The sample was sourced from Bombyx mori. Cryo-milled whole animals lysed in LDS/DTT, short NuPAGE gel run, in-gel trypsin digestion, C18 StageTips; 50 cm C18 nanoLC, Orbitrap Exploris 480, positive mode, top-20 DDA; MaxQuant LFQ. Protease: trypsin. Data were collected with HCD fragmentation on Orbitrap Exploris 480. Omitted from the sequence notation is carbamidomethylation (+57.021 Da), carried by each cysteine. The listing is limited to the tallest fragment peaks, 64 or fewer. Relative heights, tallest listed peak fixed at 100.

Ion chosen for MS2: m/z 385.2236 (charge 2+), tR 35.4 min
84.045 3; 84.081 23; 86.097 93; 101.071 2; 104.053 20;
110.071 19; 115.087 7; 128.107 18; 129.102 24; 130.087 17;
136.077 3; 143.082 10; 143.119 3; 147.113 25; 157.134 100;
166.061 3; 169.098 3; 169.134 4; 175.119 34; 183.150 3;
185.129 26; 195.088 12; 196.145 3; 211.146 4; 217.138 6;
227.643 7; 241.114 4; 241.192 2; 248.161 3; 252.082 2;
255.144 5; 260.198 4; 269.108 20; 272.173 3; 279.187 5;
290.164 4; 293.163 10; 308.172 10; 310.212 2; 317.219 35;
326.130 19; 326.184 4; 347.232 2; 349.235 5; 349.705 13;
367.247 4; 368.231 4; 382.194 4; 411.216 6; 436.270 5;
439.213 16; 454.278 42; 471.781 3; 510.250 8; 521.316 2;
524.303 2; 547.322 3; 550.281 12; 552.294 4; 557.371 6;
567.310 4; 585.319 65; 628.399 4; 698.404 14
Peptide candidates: {"ALMHGLK": "99%"}
Molecular formula: C34H60N10O8S
Calculated mass: 768.4316 Da
Precursor error: +1.3 ppm
Explained intensity: 76%
Cleavages seen: 6 of 6
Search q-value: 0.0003
Protein: Juvenile hormone binding protein (brP2095, Q402D4)
Protein positions: 86-92
Species: Bombyx mori
Observed mass: 768.433 Da
Order taken from the database: none
Fragment ions: 157.13 a2 | 86.10 imm L/I | 585.32 y5 | 454.28 y4 | 317.22 y3 | 185.13 b2 | 147.11 y1 | 129.10 y1-H2O | 84.08 imm K-NH3 | 104.05 imm M | 269.11 int MH | 110.07 imm H | 326.13 int MHG | 130.09 y1-NH3 | 439.21 int LMHG | 698.40 y6 | 349.71 y6++ | 195.09 int HG | 293.16 y5++ | 308.17 int HGL | 510.25 b5 | 227.64 y4++ | 436.27 y4-H2O | 260.20 y2 | 241.11 int MH-CO | 382.19 int LMH